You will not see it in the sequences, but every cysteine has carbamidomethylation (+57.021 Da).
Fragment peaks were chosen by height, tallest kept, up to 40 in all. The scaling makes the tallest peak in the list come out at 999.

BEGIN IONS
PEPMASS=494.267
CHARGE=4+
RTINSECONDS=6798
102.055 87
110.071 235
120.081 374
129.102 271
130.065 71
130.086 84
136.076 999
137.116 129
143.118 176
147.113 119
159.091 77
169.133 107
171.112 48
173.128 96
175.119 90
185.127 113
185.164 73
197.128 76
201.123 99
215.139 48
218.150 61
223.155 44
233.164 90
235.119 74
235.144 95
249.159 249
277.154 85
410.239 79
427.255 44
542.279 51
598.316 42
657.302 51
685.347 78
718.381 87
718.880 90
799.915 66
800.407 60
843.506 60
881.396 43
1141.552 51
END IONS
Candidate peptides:
* YLVYGDEYKALRDAVAK: very likely
Formula: C91H140N22O27 | Calculated monoisotopic mass: 1973.0258 Da | Cleavages seen: 6 of 16 | Species: Homo sapiens
Marked peaks: 102.06 Imm-E, 129.10 y1-H2O, 130.09 y1-NH3, 136.08 Imm-Y, 147.11 y1, 201.12 y2-NH3, 218.15 y2, 249.16 a2, 277.15 b2, 718.38 y13^2, 718.88 y13^2 isotope, 799.92 y14^2, 843.51 y8

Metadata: Taxon: Homo sapiens. Proteins were subjected to digestion with trypsin. Fragmented using HCD.